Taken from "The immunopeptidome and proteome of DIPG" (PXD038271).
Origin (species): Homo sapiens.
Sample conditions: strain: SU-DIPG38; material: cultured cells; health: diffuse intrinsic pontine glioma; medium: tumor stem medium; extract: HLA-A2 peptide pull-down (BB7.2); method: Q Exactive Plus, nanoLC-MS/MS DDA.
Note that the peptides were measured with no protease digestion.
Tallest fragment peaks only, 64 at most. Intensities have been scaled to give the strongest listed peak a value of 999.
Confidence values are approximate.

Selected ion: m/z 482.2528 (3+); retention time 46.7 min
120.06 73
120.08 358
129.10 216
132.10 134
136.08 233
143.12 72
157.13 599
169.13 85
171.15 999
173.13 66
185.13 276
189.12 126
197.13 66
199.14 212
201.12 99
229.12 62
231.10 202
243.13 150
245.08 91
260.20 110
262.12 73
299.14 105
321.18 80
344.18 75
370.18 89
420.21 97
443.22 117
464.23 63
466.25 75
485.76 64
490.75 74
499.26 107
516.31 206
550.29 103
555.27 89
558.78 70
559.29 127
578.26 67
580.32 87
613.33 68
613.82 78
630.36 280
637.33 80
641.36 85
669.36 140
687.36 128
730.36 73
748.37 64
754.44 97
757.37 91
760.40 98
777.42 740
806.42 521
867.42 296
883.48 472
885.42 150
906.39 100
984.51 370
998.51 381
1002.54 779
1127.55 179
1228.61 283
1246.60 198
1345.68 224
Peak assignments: 120.06 y1; 499.26 y4; 669.36 y6; 806.42 y7; 1002.54 y9; 559.29 y10++; 1246.60 y11; 1345.68 y12; 199.14 b2; 443.22 b4; 231.10 y2-H2O; 344.18 y3-H2O; 550.29 y10-H2O++; 1228.61 y11-H2O; 171.15 a2; 641.36 int(PVHGIH)
Candidates, best first: {"VVEDPVHGIHLET": "99%"}
Formula: C64H101N17O21
Theoretical neutral mass: 1443.7358 Da
Mass error: +0.5 ppm
From protein: Protein PRRC1 (PRRC1, Q96M27)
Location: 350-362
Organism: Homo sapiens
Neutral mass: 1443.737 Da
Order not shown by the fragments: P5-V6, G8-I9, H10-E12